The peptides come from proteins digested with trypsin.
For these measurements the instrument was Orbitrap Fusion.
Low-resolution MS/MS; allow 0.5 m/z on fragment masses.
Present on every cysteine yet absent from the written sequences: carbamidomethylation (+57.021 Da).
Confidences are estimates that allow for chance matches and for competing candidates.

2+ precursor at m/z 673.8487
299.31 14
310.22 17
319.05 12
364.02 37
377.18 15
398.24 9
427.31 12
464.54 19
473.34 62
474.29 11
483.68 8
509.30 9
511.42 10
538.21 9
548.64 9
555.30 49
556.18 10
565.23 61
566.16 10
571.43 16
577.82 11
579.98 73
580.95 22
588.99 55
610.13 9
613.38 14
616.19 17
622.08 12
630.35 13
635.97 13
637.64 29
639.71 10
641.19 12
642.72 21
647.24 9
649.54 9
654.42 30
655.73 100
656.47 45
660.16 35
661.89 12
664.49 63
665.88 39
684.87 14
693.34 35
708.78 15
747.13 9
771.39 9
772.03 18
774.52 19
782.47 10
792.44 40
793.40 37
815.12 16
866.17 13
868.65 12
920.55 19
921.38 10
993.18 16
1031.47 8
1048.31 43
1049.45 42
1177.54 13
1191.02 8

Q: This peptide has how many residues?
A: Number of residues: 12.

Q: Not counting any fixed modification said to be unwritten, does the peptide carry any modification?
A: Negative.

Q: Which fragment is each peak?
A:
* 299.31 = b3
* 377.18 = y3
* 427.31 = b4
* 538.21 = b5-17
* 555.30 = b5
* 556.18 = b5 iso1
* 565.23 = y5
* 566.16 = y5 iso1
* 588.99 = y10^2
* 654.42 = b6
* 664.49 = prec-18^2
* 693.34 = y6
* 782.47 = b7
* 792.44 = y7
* 920.55 = y8
* 921.38 = y8 iso1
* 1031.47 = y9-17
* 1048.31 = y9

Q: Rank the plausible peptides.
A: AVQQQVQSTTEK
ID confidence: 99%
Could also be: none

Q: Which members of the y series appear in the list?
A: y3, y5, y6, y7, y8, y9 and y10.

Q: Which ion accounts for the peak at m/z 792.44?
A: m/z 792.44 represents y7, namely the last 7 residues (VQSTTEK), charge 1+.

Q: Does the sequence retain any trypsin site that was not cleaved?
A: No missed sites.